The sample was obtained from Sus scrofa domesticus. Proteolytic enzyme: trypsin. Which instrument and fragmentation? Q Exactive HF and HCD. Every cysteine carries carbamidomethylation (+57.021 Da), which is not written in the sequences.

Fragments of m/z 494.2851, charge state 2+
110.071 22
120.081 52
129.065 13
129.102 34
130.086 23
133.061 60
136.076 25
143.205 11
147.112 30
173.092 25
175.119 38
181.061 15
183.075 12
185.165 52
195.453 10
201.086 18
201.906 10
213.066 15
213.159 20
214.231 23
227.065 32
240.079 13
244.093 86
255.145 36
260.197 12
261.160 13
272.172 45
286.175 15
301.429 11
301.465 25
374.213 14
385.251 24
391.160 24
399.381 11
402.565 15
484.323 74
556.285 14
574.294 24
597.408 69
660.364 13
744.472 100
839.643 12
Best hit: DQFLVIPR
Confidence in the match: almost certain
Mods: none; Elemental formula: C46H74N12O12; Precursor error: +0.7 ppm; Share of listed intensity explained: 56%; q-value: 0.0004; Residues whose order the peaks leave open: D1-Q2
Ions assigned: 744.47 y6, 244.09 b2, 484.32 y4, 597.41 y5, 120.08 imm F, 185.17 LV-CO internal, 272.17 y2, 175.12 y1, 255.15 y2-NH3, 227.07 b2-NH3, 391.16 b3, 385.25 y3, 213.16 LV internal, 261.16 FL internal